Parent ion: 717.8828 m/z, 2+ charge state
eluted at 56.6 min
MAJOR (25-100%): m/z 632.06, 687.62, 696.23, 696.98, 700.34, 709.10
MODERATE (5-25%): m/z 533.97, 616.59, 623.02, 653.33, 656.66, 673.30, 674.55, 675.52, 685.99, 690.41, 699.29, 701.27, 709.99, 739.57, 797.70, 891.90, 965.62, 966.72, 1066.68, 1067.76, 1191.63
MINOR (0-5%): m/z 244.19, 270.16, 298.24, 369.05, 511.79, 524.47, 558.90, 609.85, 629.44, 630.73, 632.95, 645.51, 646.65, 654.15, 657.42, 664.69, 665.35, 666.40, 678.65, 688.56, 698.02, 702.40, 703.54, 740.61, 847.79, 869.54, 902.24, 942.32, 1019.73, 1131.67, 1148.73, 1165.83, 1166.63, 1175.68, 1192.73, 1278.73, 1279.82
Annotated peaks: y2 at 244.19, b2 at 270.16, y9^2+ at 533.97, y11-18^2+ at 623.02, y11^2+ at 632.06, b6 at 696.23, prec-18^2+ at 709.10, y6 at 739.57, y6 iso1 at 740.61, y8 at 965.62, y8 iso1 at 966.72, y9 at 1066.68, y9 iso1 at 1067.76, y10-17 at 1148.73, y10 at 1165.83, b10 at 1191.63, b10 iso1 at 1192.73
Suggested sequence: [Carbamyl]-EPVTPEPRIEPK (moderate)

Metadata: Organism(s): Bacillus subtilis subsp. subtilis str. 168. Sample conditions: strain: 168 trp+; material: cells; extract: Lys-C digest; method: LTQ Orbitrap Elite, CID. Fragmented using CID. Fragments were measured at unit resolution, so match them within 0.5 m/z.